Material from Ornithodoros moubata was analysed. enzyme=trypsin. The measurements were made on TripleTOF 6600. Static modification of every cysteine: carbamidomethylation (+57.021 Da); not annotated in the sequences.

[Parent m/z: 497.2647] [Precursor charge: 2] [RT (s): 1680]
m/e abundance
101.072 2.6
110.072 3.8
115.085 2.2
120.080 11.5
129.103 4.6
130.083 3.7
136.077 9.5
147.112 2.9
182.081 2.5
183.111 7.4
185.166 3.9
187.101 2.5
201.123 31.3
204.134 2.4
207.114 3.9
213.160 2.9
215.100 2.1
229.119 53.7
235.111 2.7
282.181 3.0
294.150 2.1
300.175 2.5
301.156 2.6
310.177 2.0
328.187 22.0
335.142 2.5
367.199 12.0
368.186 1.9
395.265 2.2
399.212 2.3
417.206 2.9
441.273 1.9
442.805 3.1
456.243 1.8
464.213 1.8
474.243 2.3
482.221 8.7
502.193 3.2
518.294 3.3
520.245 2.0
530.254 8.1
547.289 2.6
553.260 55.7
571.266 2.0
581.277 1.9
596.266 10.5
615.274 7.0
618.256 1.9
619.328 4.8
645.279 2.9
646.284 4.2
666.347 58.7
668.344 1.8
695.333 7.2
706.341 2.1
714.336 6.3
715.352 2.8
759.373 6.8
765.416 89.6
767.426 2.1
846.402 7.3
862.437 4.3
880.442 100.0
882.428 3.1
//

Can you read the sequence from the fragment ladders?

Precursor neutral mass is 992.515 Da (m/z 497.2647, charge state 2+).

The y series goes from the C-terminus, and its starting value is water plus a proton (19.018):
y1 147.112: +128.094 = K
y2 310.177: +163.065 = Y
y3 367.199: +57.022 = G
y4 482.221: +115.022 = D
y5 553.260: +71.039 = A
y6 666.347: +113.087 = L/I
y7 765.416: +99.069 = V
y8 880.442: +115.026 = D
How far from the last y ion to MH+? 113.08 = L/I

b ions in order from the N-terminus, measured from a proton (1.007):
b2 229.119: +228.112 = a gap that may be D + L/I, or E + V, or M + P (this step gives no order)
b3 328.187: +99.068 = V
b4 441.273: +113.086 = L/I

The peptide matched here is IDVLADGYK; its mass is calculated as 992.518 Da. Note that the steps do not separate L from I.

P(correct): 0.99
Labelled peaks: 880.442: y8; 765.416: y7; 666.347: y6; 553.260: y5; 229.119: b2; 201.123: a2; 328.187: b3; 367.199: y3; 136.077: imm Y; 482.221: y4; 129.103: y1-H2O; 862.437: y8-H2O; 185.166: int VL-CO; 147.112: y1; 213.160: int VL; 215.100: int DV; 310.177: y2; 441.273: b4; 464.213: y4-H2O